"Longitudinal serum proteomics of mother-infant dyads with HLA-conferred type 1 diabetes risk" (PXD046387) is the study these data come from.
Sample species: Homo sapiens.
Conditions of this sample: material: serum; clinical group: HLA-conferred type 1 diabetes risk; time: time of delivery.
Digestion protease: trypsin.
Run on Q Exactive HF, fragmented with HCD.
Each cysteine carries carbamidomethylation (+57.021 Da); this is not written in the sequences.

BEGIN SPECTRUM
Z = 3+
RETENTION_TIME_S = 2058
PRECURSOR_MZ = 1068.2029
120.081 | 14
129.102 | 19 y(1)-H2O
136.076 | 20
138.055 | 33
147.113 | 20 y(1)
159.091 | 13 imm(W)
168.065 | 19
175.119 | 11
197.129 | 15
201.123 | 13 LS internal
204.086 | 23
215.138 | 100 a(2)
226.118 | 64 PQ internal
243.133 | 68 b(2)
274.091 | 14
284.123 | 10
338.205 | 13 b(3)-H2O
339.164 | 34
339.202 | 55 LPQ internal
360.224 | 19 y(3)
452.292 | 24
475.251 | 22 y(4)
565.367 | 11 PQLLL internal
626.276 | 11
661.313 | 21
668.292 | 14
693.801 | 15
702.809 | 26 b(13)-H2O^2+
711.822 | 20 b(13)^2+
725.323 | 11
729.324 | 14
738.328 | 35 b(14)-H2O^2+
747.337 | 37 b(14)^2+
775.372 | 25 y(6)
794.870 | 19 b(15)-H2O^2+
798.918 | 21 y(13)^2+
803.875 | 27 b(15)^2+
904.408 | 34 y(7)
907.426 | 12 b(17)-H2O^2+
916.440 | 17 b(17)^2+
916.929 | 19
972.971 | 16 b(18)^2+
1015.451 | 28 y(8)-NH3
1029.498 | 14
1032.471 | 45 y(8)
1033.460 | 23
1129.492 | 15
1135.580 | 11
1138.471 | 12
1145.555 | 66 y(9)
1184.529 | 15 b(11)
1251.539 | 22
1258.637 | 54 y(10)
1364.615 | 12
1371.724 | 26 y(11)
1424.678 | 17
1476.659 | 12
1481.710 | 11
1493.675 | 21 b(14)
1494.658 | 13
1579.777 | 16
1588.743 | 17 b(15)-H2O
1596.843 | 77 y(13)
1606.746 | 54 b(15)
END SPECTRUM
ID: EILSDMETHGAHTALPQLLLQENWDNVK
How sure: 99%
PTMs: none | Formula: C140H220N38O46S | Monoisotopic mass: 3201.5765 Da | Error: +3.2 ppm | Intensity explained: 69% | Bonds covered: 14 of 27 | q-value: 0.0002 | Observed mass: 3201.587 Da | Order taken from the database: E1-I2, L3-A11, H12-T13, P16-Q17, N23-W24, N26-V27